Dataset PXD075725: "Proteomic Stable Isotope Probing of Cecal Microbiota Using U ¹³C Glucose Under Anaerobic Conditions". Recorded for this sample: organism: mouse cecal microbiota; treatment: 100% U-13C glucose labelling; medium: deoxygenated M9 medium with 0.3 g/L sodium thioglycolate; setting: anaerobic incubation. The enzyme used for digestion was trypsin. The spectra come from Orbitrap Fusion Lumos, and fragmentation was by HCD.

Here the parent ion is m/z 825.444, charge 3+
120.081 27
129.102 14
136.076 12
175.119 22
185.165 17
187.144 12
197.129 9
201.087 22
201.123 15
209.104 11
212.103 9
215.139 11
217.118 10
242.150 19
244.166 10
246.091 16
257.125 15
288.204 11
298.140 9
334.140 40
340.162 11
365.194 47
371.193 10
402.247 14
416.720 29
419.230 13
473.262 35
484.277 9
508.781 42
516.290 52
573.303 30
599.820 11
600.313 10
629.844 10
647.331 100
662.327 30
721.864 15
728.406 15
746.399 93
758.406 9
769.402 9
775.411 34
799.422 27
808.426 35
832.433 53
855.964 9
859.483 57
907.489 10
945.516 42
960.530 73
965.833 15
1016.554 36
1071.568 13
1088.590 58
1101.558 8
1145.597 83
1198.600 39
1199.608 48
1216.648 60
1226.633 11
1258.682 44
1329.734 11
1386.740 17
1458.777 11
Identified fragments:
175.12,y1
288.20,y2
402.25,y3
516.29,y4
647.33,y5
746.40,y6
859.48,y7
960.53,y8
1088.59,y9
1216.65,y10
1329.73,y11
1458.78,y12
209.10,b2
365.19,b4
662.33,b7
775.41,b8
832.43,b9
416.72,b9²⁺
945.52,b10
473.26,b10²⁺
1016.55,b11
508.78,b11²⁺
1145.60,b12
573.30,b12²⁺
1258.68,b13
629.84,b13²⁺
1386.74,b14
808.43,b16²⁺
1071.57,y9-NH3
599.82,y10-H2O²⁺
600.31,y10-NH3²⁺
799.42,b16-H2O²⁺
855.96,b17-H2O²⁺
187.14,TL-CO internal
197.13,VP internal
201.09,AE internal
215.14,TL internal
242.15,IQ internal
246.09,MN internal
257.13,QQ internal
298.14,PAE internal
371.19,EIQ internal
Proposed peptide: HAGVPAEIGLAEIQQTLVMNNLR
How sure: 0.99
Mods: none
Molecular formula: C107H180N32O33S
Monoisotopic mass: 2473.3111 Da
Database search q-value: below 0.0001
Neutral mass: 2473.310 Da